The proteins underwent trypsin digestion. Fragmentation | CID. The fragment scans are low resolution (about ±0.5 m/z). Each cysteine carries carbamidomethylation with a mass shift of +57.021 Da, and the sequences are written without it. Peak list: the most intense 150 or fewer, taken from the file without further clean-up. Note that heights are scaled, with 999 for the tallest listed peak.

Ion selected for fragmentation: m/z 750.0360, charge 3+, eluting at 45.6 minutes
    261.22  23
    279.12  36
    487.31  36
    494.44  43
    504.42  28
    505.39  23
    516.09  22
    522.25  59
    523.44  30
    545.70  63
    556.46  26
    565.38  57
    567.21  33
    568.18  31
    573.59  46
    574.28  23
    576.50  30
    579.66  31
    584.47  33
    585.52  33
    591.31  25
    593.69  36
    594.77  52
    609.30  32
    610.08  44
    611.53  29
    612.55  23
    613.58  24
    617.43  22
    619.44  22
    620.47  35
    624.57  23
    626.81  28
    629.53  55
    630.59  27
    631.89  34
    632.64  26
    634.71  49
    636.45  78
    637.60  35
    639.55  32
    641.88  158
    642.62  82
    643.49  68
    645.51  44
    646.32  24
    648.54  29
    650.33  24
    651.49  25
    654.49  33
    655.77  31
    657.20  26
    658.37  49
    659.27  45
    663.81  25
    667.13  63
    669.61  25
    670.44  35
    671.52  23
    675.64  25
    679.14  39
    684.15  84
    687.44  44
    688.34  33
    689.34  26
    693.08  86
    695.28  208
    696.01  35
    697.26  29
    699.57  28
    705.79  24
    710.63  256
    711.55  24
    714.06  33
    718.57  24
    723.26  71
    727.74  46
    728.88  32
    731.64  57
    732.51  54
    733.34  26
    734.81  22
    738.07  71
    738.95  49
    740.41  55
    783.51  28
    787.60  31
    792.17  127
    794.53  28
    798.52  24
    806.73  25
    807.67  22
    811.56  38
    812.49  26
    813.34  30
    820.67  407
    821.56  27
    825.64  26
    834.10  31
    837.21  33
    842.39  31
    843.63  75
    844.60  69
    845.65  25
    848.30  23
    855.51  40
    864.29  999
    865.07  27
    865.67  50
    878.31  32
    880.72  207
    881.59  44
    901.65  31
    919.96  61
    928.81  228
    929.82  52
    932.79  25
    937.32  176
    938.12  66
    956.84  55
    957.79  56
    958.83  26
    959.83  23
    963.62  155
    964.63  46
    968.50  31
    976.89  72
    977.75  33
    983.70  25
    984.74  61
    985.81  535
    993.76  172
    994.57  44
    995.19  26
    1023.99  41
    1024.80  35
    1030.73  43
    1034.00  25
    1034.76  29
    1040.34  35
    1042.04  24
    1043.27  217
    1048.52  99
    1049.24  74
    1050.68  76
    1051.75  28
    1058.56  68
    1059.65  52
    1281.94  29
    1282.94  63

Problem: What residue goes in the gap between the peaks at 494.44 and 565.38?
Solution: Difference 70.94, in line with alanine (A) (residue mass 71.04).

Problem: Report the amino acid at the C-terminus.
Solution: Lysine (K)

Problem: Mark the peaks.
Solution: 494.44 is y4; 565.38 is y5; 636.45 is y6; 963.62 is y9; 710.63 is y13++; 792.17 is y14++; 820.67 is y15++; 928.81 is y17++; 985.81 is y18++; 1043.27 is y19++; 279.12 is b2; 522.25 is b4; 609.30 is b5; 693.08 is b12++; 864.29 is y16++ or y8; 637.60 is y6 M+1; 964.63 is y9 M+1

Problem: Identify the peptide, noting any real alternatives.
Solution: YDNESGYSNRVVDLAAYIAK (confidence 99%)

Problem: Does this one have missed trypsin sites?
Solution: 1, on the C-terminal side of R10.

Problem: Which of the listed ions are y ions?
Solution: y4, y5, y6, y9, y13, y14, y15, y17, y18 and y19.

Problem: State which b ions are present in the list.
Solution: b2, b4, b5 and b12.

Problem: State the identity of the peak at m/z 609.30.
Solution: m/z 609.30 corresponds to b5, i.e. the first 5 residues (YDNES), charge 1+.